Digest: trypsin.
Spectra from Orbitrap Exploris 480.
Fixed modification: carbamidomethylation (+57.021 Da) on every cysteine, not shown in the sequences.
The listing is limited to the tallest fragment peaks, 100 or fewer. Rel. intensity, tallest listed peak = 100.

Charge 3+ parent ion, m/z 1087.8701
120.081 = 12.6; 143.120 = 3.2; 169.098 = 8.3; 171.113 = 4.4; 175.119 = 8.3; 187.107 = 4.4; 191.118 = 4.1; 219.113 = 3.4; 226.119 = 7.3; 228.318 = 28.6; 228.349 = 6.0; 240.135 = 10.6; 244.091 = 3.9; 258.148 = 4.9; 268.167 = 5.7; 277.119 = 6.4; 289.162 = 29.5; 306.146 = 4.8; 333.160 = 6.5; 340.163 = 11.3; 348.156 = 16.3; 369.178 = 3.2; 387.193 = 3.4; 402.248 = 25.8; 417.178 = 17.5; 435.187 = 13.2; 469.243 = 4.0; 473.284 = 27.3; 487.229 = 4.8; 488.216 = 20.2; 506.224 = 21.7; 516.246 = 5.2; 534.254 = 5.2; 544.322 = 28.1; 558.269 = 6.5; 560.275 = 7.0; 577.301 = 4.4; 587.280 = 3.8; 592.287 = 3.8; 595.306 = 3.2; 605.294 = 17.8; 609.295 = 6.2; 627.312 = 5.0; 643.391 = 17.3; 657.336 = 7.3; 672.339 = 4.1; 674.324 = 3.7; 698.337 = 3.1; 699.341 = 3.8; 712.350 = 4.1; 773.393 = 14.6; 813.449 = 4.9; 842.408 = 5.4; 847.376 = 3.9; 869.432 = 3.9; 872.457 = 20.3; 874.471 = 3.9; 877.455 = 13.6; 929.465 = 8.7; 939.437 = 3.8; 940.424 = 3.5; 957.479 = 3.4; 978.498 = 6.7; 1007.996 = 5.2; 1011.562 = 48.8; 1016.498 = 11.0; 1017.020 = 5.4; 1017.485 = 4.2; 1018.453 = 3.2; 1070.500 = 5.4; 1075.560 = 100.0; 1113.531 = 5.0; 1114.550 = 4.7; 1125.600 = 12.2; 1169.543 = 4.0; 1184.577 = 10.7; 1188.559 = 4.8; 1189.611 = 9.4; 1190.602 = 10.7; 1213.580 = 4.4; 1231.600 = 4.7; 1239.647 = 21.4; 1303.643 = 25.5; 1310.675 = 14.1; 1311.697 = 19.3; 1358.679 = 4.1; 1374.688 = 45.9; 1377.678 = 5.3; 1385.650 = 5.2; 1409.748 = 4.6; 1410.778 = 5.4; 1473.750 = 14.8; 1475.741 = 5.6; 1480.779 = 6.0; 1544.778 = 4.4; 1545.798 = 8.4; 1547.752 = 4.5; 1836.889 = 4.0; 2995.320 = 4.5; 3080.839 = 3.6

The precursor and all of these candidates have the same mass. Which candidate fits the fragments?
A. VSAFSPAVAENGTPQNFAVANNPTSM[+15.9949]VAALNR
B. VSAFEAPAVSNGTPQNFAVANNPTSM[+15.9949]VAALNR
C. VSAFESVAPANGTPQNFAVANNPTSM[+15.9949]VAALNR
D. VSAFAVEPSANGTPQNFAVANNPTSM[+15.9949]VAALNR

Chosen: B (VSAFEAPAVSNGTPQNFAVANNPTSM[+15.9949]VAALNR). Matches among the b and y ions: 18 for A, 22 for B, 19 for C and 18 for D.

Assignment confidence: confident, 99%
Assigned peaks: Imm-F (120.08) | AV-CO internal (143.12) | b2-H2O (169.10) | AV internal (171.11) | y1 (175.12) | b2 (187.11) | AF-CO internal (191.12) | AF internal (219.11) | PQ internal (226.12) | b3-H2O (240.14) | b3 (258.15) | PAV internal (268.17) | FE internal (277.12) | y2 (289.16) | SAF internal (306.15) | NFA internal (333.16) | PQN internal (340.16) | AFE internal (348.16) | EAPA internal (369.18) | y3 (402.25) | SAFE internal (435.19) | PAVSN internal (469.24) | y4 (473.28) | PQNF internal (487.23) | b5-H2O (516.25) | b5 (534.25) | y5 (544.32) | PQNFA internal (558.27) | a6 (577.30) | b6-H2O (587.28) | y11^2 (595.31) | b6 (605.29) | y6 (643.39) | PQNFAV internal (657.34) | b8 (773.39) | b9 (872.46) | y8 (877.46) | y9 (978.50) | y10-CH4SO (1011.56) | y10 (1075.56) | b12-NH3 (1113.53) | y11-CH4SO (1125.60) | y11 (1189.61) | b13-H2O (1213.58) | b13 (1231.60) | y12-CH4SO (1239.65) | y12 (1303.64) | y13 (1374.69) | y14-CH4SO (1409.75) | y14 (1473.75) | y15 (1544.78)